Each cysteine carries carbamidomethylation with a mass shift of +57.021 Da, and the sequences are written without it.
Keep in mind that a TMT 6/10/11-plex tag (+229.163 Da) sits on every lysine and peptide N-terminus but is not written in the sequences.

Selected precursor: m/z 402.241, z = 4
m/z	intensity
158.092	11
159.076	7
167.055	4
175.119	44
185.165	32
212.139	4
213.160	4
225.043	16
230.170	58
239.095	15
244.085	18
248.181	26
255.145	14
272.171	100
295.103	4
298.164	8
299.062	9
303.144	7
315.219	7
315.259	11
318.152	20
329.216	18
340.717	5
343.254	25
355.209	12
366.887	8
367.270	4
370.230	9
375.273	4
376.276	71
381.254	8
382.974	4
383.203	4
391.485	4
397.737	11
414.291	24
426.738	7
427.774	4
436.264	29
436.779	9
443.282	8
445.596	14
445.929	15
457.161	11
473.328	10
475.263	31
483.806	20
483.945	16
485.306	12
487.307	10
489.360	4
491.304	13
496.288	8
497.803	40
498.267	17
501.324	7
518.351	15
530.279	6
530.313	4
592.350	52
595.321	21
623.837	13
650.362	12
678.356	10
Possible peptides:
#1 LASRPTRPPEPR	0.99
Modified residues: only the fixed ones; Molecular formula: C67[13C]4H121N22[15N]O19; Theoretical neutral mass: 1604.9314 Da; Matched intensity: 52%; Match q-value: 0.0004; Taxon: Homo sapiens; Observed mass: 1604.935 Da; Order not shown by the fragments: T6-R7, P9-E10
Assignments:
mz,ion
272.171,y2
230.170,whole tag
175.119,y1
497.803,b7-NH3++
475.263,y8++
343.254,b1
414.291,b2
595.321,y5
329.216,b4++
498.267,y4
445.929,b10+++ 13C
445.596,b10+++
255.145,y2-NH3
623.837,y11-NH3++
355.209,int(RPT)
315.259,a1
158.092,y1-NH3
397.737,p-H2O++++
678.356,int(PTRPPE)
473.328,a3
370.230,b8+++
298.164,y5++
159.076,int(AS)
426.738,y7++
501.324,b3
383.203,y3-H2O

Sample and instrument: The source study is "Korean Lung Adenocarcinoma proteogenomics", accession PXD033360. The specimen is from Homo sapiens. Sample details: material: lung tissue; clinical group: never-smoker lung adenocarcinoma without EGFR or ALK alteration; extract: tryptic peptides, high-pH reversed-phase fraction, global proteome; fraction: 24. The digestion used trypsin. Tandem mass spectra were obtained on Q Exactive by means of HCD fragmentation.